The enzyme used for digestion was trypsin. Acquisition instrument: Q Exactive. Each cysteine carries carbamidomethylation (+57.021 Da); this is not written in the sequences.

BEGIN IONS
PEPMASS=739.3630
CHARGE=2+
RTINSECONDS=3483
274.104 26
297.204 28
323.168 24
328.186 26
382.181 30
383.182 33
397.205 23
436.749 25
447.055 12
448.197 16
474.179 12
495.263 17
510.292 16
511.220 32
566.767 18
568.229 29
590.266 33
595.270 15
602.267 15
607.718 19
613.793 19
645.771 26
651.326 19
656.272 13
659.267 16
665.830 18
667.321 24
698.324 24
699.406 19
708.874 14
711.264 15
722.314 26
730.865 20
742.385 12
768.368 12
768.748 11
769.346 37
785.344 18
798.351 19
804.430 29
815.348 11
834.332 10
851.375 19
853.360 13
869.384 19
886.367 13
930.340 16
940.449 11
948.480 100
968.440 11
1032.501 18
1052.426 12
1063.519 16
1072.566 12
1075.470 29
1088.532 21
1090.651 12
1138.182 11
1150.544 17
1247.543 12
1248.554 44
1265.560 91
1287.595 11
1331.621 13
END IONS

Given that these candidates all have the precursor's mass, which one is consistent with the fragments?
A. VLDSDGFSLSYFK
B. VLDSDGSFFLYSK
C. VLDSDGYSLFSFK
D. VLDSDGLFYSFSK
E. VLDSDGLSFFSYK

VLDSDGSFFLYSK (B). b and y ions matched to peaks: 6 for A, 10 for B, 6 for C, 6 for D and 7 for E.

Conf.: 0.99
Fragment assignments:
b3 328.19
y3 397.21
internal SFFL 495.26
y4 510.29
y10-H2O²⁺ 566.77
parent-NH3²⁺ 730.87
y6 804.43
y8 948.48
b9 968.44
y9 1063.52
y10 1150.54
y11-H2O 1247.54
y11-NH3 1248.55
y11 1265.56
b12 1331.62